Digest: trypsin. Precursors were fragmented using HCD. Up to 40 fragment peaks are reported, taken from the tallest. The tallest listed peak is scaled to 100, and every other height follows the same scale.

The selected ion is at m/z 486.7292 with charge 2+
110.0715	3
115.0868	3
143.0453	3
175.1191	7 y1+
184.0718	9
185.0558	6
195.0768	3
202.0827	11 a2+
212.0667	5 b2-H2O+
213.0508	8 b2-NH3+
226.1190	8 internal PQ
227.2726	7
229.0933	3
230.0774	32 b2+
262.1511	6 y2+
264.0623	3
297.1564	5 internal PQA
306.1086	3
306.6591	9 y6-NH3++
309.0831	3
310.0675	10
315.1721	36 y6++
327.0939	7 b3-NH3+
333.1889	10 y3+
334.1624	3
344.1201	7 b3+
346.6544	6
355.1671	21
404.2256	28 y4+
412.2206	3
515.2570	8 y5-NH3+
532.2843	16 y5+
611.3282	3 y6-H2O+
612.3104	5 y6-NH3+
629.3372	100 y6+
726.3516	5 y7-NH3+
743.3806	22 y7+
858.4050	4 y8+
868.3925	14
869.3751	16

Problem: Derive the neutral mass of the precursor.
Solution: That works out to 971.444 Da: (m/z − 1.00728) × 2.

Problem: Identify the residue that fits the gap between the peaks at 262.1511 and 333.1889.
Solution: The observed gap, 71.0378, agrees with the residue mass of alanine (A), 71.0371.

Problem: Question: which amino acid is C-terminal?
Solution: Arginine, R.

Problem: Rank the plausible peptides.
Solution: NDNPQAASR (prob. 99%)

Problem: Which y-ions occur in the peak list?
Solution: y1, y2, y3, y4, y5, y6, y7 and y8.

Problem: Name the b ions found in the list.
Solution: b2 and b3.